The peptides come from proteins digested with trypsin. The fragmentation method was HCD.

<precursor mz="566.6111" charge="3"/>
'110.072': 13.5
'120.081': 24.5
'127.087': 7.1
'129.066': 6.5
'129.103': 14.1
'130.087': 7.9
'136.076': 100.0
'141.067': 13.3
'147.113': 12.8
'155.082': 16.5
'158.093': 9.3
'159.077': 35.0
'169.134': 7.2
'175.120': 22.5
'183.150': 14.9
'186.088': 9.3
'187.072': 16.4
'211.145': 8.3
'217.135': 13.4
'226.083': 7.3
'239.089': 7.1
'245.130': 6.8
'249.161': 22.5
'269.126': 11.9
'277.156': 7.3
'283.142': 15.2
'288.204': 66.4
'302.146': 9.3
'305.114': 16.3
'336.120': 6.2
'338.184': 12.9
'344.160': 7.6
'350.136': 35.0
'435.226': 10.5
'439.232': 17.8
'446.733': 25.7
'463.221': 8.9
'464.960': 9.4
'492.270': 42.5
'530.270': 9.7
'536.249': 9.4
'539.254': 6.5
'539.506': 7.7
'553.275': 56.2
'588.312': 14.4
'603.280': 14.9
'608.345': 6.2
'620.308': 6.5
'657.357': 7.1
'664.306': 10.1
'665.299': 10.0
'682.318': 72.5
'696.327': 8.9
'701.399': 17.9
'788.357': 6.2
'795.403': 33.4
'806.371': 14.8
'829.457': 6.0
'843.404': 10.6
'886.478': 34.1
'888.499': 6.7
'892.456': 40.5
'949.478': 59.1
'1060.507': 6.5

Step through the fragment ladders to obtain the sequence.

The 3+ precursor ion, m/z 566.6111, has neutral mass 1696.811 Da.

Starting from water plus a proton (19.018), the y series reads from the C-terminus:
y1 175.120: +156.102 = R
y2 338.184: +163.064 = Y
y3 439.232: +101.048 = T
y4 553.275: +114.043 = N
y5 682.318: +129.043 = E
y6 795.403: +113.085 = L/I
y7 892.456: +97.053 = P
y8 949.478: +57.022 = G
Beyond the last y ion, up to the whole peptide (MH+): 748.34 = residues not identified by this step

Series: b; read from: N-terminus; start: a proton (1.007):
b(n) 187.072: +186.065 = a gap that could be W, or A + D, or E + G
b(n) 350.136: +163.064 = Y
b(n) 463.221: +113.085 = L/I
b(n) 806.371: +343.150 = residues not identified by this step

Joining the ladders at b 463.221 and y 949.478: 286.13 = residues not identified by this step

From these steps alone: <186.065>YL<286.13>GPLENTYR. L stands for leucine or isoleucine, which have the same mass.

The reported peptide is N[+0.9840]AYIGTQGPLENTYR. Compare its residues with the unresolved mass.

N[+0.9840]A weighs 186.064, for the gap of 186.065.
GTQ weighs 286.128, for the gap of 286.13.
The peptide's calculated mass is 1696.806 Da.

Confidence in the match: 99%
Peaks accounted for: {"Y immonium": 136.076, "y5": 682.318, "y8": 949.478, "y4": 553.275, "y7": 892.456, "a2": 159.077, "b3": 350.136, "y6": 795.403, "y7^2": 446.733, "y1": 175.120, "internal YI-28": 249.161, "y3": 439.232, "internal GP": 155.082, "b2": 187.072, "internal QGP": 283.142, "internal PL-28": 183.150, "b6-18": 603.280, "b8": 806.371, "y2": 338.184, "a4": 435.226, "y5-18": 664.306, "y9-18^2": 530.270, "y4-17": 536.249, "y1-17": 158.093, "internal QG": 186.088, "b4": 463.221, "internal PL": 211.145, "internal GTQG": 344.160, "internal YI": 277.156, "internal GP-28": 127.087, "y9-17": 1060.507, "b8-18": 788.357}